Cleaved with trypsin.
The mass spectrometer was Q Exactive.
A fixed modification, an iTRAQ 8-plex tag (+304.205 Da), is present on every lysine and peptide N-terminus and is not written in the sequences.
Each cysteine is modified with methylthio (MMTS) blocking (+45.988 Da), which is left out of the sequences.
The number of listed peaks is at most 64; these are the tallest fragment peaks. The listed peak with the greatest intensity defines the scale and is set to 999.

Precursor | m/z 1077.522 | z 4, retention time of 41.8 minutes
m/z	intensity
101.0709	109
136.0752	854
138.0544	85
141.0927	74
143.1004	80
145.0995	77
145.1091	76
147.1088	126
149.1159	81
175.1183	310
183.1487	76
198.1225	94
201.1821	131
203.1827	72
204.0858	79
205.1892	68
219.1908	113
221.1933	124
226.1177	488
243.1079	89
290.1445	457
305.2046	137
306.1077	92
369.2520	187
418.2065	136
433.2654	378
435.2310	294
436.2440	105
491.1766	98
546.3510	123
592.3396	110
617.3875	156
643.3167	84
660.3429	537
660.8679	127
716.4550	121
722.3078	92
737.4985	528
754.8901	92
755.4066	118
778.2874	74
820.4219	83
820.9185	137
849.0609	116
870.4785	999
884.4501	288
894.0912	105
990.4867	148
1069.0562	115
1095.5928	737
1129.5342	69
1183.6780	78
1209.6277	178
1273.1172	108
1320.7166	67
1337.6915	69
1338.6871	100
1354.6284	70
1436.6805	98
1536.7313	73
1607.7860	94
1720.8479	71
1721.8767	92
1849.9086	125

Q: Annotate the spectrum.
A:
* 175.1183 = y1
* 435.2310 = y3
* 660.3429 = y5
* 870.4785 = y7
* 1095.5928 = y9
* 1209.6277 = y10
* 1337.6915 = y11
* 737.4985 = b1
* 369.2520 = b1(2+)
* 1183.6780 = b5
* 592.3396 = b5(2+)
* 1320.7166 = b6
* 660.8679 = b6(2+)
* 754.8901 = b8(2+)
* 820.4219 = b9(2+)
* 884.4501 = b10(2+)
* 990.4867 = b12(2+)
* 1129.5342 = b14(2+)
* 1273.1172 = b17(2+)
* 849.0609 = b17(3+)
* 1354.6284 = b18(2+)
* 418.2065 = y3-NH3
* 643.3167 = y5-NH3
* 198.1225 = internal QP-CO
* 226.1177 = internal QP
* 243.1079 = internal QN
* 101.0709 = immonium Q
* 136.0752 = immonium Y
* 820.9185 = b9(2+)+i
* 1338.6871 = y11+i

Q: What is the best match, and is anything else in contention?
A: KPSFDHMGMQPN[Deamidated]YDTEGYYVQNPQPLPQPYR
Match confidence: highly likely, 95%

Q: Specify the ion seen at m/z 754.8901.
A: The peak at m/z 754.8901 belongs to b8(2+), i.e. the first 8 residues (KPSFDHMG), charge 2+.

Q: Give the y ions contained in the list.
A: y1, y3, y5, y7, y9, y10 and y11.